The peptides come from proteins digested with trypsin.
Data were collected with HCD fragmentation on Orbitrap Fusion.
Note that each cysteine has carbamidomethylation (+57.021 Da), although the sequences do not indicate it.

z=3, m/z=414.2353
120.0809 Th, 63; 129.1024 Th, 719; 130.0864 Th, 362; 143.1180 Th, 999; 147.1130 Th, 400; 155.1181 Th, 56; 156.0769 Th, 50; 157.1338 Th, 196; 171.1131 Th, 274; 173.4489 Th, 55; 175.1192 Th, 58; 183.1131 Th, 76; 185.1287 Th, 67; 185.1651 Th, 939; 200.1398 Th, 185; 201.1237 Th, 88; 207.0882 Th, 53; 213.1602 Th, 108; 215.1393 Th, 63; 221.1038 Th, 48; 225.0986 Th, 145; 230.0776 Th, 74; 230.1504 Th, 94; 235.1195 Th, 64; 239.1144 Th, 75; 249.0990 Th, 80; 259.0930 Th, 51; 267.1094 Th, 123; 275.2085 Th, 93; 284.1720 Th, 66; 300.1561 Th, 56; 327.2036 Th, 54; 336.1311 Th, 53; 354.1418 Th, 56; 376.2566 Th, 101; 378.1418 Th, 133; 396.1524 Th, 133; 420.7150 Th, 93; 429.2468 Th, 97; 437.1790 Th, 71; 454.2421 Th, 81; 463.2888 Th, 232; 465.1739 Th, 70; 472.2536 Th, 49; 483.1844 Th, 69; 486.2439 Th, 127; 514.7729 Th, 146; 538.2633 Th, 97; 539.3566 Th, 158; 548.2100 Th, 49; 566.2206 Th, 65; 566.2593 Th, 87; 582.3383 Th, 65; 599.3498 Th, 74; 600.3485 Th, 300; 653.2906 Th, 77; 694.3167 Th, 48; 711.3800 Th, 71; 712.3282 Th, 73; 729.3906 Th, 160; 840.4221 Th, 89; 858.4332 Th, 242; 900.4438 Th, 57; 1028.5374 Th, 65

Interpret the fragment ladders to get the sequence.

With a charge of 3+, the precursor at m/z 414.2353 amounts to 1239.684 Da as a neutral molecule.

Stepping through the y ions from the C-terminus, beginning from water plus a proton (19.018):
y1 147.1130: +128.0952 = K
y2 275.2085: +128.0955 = K
y3 376.2566: +101.0481 = T
y4 463.2888: +87.0322 = S
y5 600.3485: +137.0597 = H
y6 729.3906: +129.0421 = E
y7 858.4332: +129.0426 = E
y9 1028.5374: +170.1042 = maybe A + V, or G + L/I; order not shown
What remains between the final y ion and the whole peptide (MH+)? 212.15 = maybe L/I + V; order not shown

What the steps support is [212.15 Da][170.1042 Da]EEHSTKK; they leave the rest open.

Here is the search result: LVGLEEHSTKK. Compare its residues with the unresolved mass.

- LV: calculated 212.152, observed 212.15
- GL: calculated 170.106, observed 170.1042
The whole peptide comes to 1239.682 Da, against 1239.684 measured.

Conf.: near certain, 99%
Fragment assignments: [(129.10, "y1-H2O"), (130.09, "y1-NH3"), (147.11, "y1"), (185.17, "a2"), (213.16, "b2"), (275.21, "y2"), (300.16, "internal-GLE"), (336.13, "internal-EHS-H2O"), (354.14, "internal-EHS"), (376.26, "y3"), (378.14, "internal-EEH-H2O"), (396.15, "internal-EEH"), (420.72, "y7-H2O²⁺"), (454.24, "internal-HSTK"), (463.29, "y4"), (483.18, "internal-EEHS"), (514.77, "y9²⁺"), (582.34, "y5-H2O"), (600.35, "y5"), (711.38, "y6-H2O"), (729.39, "y6"), (840.42, "y7-H2O"), (858.43, "y7"), (1028.54, "y9")]